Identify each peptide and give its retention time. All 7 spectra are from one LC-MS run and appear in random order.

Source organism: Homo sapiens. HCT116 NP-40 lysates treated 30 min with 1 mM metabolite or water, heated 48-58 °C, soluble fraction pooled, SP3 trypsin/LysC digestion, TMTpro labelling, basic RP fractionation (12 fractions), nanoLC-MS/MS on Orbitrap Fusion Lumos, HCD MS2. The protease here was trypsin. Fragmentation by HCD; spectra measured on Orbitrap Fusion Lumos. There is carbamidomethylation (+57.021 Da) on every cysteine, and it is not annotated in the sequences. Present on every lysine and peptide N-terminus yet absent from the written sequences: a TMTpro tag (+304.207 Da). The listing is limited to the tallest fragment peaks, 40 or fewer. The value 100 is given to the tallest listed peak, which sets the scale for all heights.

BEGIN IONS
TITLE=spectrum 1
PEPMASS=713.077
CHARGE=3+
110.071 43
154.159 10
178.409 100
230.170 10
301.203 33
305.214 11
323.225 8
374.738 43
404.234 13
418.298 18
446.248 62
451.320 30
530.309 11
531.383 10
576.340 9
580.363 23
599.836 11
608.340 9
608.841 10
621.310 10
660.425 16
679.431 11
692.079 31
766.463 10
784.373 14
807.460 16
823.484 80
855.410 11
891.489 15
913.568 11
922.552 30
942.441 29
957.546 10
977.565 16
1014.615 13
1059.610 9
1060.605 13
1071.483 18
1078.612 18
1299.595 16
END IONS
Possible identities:
- LLEM[Oxidation]VATHVGSVEK (prob. 99%)
Annotation: 823.48 [y5] | 110.07 [H immonium] | 922.55 [y6] | 451.32 [y1] | 580.36 [y2] | 1078.61 [b7] | 418.30 [b1] | 807.46 [b4] | 660.43 [b3] | 977.57 [b6] | 1060.61 [b7-H2O] | 1014.62 [b7-CH4SO] | 530.31 [y7^2+] | 305.21 [tag ion] | 913.57 [b6-CH4SO] | 679.43 [y3] | 766.46 [y4] | 608.84 [b8^2+ isotope] | 531.38 [b2] | 1059.61 [y7] | 608.34 [b8^2+]
Elution time: 65.7 minutes

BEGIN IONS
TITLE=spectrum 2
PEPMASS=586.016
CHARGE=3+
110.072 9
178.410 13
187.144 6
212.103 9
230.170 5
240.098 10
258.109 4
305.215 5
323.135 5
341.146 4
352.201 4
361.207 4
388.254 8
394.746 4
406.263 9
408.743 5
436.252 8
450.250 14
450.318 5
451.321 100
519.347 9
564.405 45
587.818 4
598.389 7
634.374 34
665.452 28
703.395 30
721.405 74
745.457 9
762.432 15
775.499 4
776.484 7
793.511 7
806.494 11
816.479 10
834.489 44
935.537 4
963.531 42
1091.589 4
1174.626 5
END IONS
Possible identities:
- TLDSLEQTIK (prob. 99%)
Annotation: 451.32 [y1] | 721.41 [b4] | 564.41 [y2] | 834.49 [b5] | 963.53 [b6] | 634.37 [b3] | 703.40 [b4-H2O] | 665.45 [y3] | 806.49 [a5] | 816.48 [b5-H2O] | 240.10 [int. EQ-H2O] | 519.35 [b2] | 406.26 [b1] | 388.25 [y4-H2O^2+] | 793.51 [y4] | 776.48 [y4-NH3] | 1174.63 [b8-H2O] | 305.22 [tag ion] | 775.50 [y4-H2O] | 1091.59 [b7] | 935.54 [a6] | 258.11 [int. EQ]
Elution time: 56.4 minutes

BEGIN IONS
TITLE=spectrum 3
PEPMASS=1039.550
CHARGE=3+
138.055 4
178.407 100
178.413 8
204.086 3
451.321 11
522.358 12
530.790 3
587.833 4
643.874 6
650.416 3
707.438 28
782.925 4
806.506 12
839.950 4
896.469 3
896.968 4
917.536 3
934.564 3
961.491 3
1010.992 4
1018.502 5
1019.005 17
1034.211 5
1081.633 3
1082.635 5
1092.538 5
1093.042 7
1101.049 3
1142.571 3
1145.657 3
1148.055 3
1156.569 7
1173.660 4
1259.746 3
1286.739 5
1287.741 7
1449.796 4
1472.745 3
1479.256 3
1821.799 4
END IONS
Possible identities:
- TSRPENAIIYNNNEDFQVGQAK (prob. 99%)
Annotation: 707.44 [y4] | 806.51 [y5] | 522.36 [y2] | 451.32 [y1] | 1287.74 [b9 isotope] | 643.87 [b9^2+] | 1286.74 [b9] | 1018.50 [b15^2+] | 1173.66 [b8] | 896.97 [b13^2+ isotope] | 1449.80 [b10] | 934.56 [y6] | 650.42 [y3] | 530.79 [b7^2+] | 917.54 [y6-NH3] | 896.47 [b13^2+] | 1145.66 [a8] | 1081.63 [y7]
Elution time: 36.5 minutes

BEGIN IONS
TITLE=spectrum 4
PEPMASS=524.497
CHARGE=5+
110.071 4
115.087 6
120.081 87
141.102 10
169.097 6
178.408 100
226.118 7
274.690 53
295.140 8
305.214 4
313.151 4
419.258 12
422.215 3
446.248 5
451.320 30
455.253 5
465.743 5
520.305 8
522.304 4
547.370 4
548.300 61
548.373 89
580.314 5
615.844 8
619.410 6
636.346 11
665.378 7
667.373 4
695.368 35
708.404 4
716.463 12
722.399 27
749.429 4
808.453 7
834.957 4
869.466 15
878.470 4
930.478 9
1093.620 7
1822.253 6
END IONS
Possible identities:
- NEFITLAHVNPQSFPAPK (prob. 99%)
Annotation: 548.37 [y2] | 120.08 [F immonium] | 548.30 [b2] | 274.69 [y2^2+] | 695.37 [b3] | 451.32 [y1] | 722.40 [b10^2+] | 869.47 [b13-H2O^2+] | 716.46 [y4] | 419.26 [b1] | 141.10 [int. PA-CO] | 520.31 [a2] | 295.14 [int. PQS-H2O] | 615.84 [b8^2+] | 808.45 [b4] | 1093.62 [b7] | 226.12 [int. PQ] | 665.38 [b9^2+] | 169.10 [int. PA] | 619.41 [y3] | 305.21 [tag ion] | 110.07 [H immonium] | 667.37 [a3] | 834.96 [b12^2+] | 878.47 [b13^2+] | 313.15 [int. PQS] | 422.22 [int. AHVN]
Elution time: 75.2 minutes

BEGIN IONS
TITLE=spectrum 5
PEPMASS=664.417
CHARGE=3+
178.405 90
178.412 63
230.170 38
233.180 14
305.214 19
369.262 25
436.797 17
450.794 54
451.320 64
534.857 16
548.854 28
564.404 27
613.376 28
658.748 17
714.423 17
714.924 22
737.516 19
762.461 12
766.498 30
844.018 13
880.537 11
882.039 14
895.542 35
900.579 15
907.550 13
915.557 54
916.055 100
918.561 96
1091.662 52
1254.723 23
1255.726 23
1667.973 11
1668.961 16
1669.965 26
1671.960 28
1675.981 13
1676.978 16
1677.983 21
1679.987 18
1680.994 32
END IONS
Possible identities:
- KYPVETTLK (prob. 99%)
Annotation: 451.32 [y1] | 450.79 [b2^2+] | 1091.66 [y7] | 895.54 [y5] | 766.50 [y4] | 548.85 [b4^2+] | 613.38 [b5^2+] | 564.40 [y2] | 369.26 [b1^2+] | 1255.73 [y8 isotope] | 1254.72 [y8] | 714.92 [b7^2+ isotope] | 737.52 [b1] | 305.21 [tag ion] | 714.42 [b7^2+] | 900.58 [b2]
Elution time: 32.9 minutes

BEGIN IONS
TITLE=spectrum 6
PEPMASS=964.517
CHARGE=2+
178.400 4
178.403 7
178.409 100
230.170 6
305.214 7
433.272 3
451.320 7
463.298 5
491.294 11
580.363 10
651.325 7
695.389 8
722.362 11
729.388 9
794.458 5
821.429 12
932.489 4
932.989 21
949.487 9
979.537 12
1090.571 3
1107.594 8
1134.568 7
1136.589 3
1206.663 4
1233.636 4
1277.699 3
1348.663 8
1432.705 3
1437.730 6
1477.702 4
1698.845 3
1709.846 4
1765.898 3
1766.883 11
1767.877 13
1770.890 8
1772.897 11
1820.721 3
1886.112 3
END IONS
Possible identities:
- WCAVQGQVDEK (prob. 99%)
Annotation: 979.54 [y6] | 821.43 [b4] | 722.36 [b3] | 491.29 [b1] | 580.36 [y2] | 949.49 [b5] | 1348.66 [b9] | 695.39 [y3] | 1107.59 [y7] | 451.32 [y1] | 1134.57 [b7] | 305.21 [tag ion] | 651.33 [b2] | 1437.73 [y10] | 463.30 [a1] | 794.46 [y4] | 1206.66 [y8] | 1477.70 [b10] | 1233.64 [b8] | 1090.57 [y7-NH3] | 1277.70 [y9]
Elution time: 32.5 minutes

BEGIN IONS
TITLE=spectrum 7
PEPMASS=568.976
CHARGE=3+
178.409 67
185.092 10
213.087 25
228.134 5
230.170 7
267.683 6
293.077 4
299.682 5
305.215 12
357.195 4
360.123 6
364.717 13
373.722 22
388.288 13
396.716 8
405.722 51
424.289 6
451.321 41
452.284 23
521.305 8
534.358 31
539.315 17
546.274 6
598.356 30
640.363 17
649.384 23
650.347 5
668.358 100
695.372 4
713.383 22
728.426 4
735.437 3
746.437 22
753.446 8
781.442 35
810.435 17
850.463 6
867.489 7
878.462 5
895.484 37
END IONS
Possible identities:
- FSEINPDM[Oxidation]K (prob. 99%)
Annotation: 668.36 [b3] | 405.72 [y4^2+] | 451.32 [y1] | 895.48 [b5] | 781.44 [b4] | 534.36 [y2-CH4SO] | 598.36 [y2] | 213.09 [int. PD] | 452.28 [b1] | 649.38 [y3-CH4SO] | 373.72 [y4-CH4SO^2+] | 713.38 [y3] | 746.44 [y4-CH4SO] | 539.32 [b2] | 810.44 [y4] | 640.36 [a3] | 305.22 [tag ion] | 185.09 [int. PD-CO] | 396.72 [y4-H2O^2+] | 753.45 [a4] | 521.31 [b2-H2O] | 867.49 [a5] | 360.12 [int. PDM[Oxidation]] | 267.68 [y2-CH4SO^2+] | 424.29 [a1] | 650.35 [b3-H2O] | 878.46 [b5-NH3] | 299.68 [y2^2+] | 228.13 [int. IN] | 357.20 [y3^2+] | 695.37 [y3-H2O]
Elution time: 33.6 minutes